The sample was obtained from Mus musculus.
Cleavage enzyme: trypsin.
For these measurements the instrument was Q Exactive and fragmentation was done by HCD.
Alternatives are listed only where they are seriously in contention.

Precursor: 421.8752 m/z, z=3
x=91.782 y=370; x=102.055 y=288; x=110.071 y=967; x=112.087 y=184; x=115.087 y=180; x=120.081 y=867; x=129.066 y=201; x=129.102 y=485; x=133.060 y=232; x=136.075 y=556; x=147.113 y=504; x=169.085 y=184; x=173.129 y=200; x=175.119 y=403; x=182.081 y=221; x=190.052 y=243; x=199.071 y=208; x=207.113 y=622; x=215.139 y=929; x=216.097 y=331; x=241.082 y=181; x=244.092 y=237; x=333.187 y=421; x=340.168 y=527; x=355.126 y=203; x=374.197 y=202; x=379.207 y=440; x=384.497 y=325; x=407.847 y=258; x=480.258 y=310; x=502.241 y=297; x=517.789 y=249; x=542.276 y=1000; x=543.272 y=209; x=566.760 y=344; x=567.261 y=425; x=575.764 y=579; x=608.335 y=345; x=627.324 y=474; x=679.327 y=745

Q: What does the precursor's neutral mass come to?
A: From (m/z − 1.00728) × 3 we get 1262.604 Da.

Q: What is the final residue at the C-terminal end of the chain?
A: Arginine, symbol R.

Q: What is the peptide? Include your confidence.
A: LEENVHYFGR
ID confidence: near certain, 99%

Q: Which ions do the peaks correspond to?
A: 102.055 is E immonium; 110.071 is H immonium; 112.087 is R-NH3 immonium; 120.081 is F immonium; 136.075 is Y immonium; 175.119 is y1; 215.139 is a2; 216.097 is internal EN-CO; 244.092 is internal EN; 340.168 is y5^2; 379.207 is y3; 502.241 is y8-H2O^2; 542.276 is y4; 566.760 is y9-H2O^2; 567.261 is y9-H2O^2 M+1; 575.764 is y9^2; 679.327 is y5

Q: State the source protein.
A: Complex I assembly factor ACAD9, mitochondrial (Acad9, Q8JZN5), residues 505 to 514.

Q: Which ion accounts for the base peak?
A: m/z 542.276 corresponds to y4, i.e. the last 4 residues (YFGR), charge 1+.

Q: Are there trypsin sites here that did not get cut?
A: No site was missed.

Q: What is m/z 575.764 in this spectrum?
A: m/z: 575.764 | Ion: y9^2 | Description: the last 9 residues (EENVHYFGR), charge 2+